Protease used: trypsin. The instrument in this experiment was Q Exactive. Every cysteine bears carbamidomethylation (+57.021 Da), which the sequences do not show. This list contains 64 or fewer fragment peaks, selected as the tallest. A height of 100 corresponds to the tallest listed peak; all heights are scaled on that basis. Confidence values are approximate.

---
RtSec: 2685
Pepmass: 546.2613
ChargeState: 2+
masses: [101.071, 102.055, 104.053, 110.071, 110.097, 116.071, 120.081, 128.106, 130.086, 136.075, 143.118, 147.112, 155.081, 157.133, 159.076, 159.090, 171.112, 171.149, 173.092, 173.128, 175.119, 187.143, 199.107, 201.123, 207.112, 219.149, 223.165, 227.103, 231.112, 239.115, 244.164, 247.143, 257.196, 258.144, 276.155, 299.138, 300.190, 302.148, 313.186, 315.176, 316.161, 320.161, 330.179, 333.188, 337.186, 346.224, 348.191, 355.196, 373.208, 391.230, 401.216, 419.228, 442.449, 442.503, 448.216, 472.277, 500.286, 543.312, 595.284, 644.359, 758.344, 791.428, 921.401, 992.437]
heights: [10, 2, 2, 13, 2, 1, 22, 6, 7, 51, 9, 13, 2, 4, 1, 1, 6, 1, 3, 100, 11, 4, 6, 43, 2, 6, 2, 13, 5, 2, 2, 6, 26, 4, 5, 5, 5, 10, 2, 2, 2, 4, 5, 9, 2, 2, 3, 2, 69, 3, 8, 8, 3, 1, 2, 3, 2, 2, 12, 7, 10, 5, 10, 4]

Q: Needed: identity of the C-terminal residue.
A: Arginine (R)

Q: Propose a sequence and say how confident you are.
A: VAYYFDSAR
Estimated confidence: firm

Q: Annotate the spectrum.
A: 120.081: F immonium, 136.075: Y immonium, 143.118: a2, 171.112: b2, 175.119: y1, 315.176: y3-18, 316.161: b3-18, 333.188: y3, 448.216: y4, 595.284: y5, 758.344: y6, 921.401: y7, 992.437: y8
Probably co-isolated: TVVFTAVPEK, charge 2, m/z 545.81; its peaks: 147.112: y1, 201.123: b2, 276.155: y2, 300.190: b3, 373.208: y3, 472.277: y4, 543.312: y5, 644.359: y6, 791.428: y7